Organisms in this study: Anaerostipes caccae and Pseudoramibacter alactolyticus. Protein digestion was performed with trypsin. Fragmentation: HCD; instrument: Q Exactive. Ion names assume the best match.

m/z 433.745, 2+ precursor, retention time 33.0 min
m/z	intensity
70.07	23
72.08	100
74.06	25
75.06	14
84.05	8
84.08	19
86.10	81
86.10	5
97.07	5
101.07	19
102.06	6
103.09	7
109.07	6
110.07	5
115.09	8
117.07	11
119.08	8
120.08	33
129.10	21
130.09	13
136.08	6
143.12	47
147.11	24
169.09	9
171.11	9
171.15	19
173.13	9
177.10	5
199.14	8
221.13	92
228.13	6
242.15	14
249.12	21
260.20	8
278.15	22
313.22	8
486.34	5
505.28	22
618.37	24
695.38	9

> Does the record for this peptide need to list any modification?
No modifications to list.

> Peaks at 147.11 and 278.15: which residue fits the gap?
With a residue mass of 131.04, methionine (M) matches the gap of 131.04.

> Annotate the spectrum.
ion	m/z
y(1) +K	147.11
y(2) +M	278.15
y(5) +GAV	505.28
y(6) +L	618.37
b(2) +TF	249.12
y(1)-H2O	129.10
y(1)-NH3	130.09
a(1)	74.06
a(2)	221.13
internal-LG-CO	143.12
internal-LG	171.11
internal-GAV	228.13
internal-LGA	242.15
immonium V	72.08
immonium K-NH3	84.08
immonium L/I	86.10
immonium F	120.08

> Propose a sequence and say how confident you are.
* TFLGAVMK (prob. 99%)

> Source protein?
Pyruvate carboxylase (pyc, B0MJ44, Anaerostipes caccae), residues 407 to 414.

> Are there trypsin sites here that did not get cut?
It has none.

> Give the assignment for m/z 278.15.
The ion y(2) gives the peak at m/z 278.15; it corresponds to the last 2 residues (MK), charge 1+.

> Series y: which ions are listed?
y1, y2, y5 and y6.